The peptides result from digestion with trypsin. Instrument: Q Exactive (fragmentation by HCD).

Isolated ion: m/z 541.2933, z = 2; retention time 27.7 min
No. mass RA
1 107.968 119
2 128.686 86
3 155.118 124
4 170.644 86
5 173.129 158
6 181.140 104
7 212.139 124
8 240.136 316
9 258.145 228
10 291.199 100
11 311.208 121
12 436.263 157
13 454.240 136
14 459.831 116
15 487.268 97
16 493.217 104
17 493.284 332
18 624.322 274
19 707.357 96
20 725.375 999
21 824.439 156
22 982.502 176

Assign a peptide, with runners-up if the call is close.
VGTVTMGPSAR[Label:13C(6)] - 99%

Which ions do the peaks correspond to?
y(1) = 181.140; y(4) = 436.263; y(5) = 493.284; y(6) = 624.322; y(7) = 725.375; y(8) = 824.439; y(10) = 982.502; b(3) = 258.145; y(7)-H2O = 707.357; y(9)-H2O^2 = 454.240; b(3)-H2O = 240.136

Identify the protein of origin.
Mediator of RNA polymerase II transcription subunit 20 (MED20, Q9H944), residues 126 to 136.

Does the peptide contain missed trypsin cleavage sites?
No, none.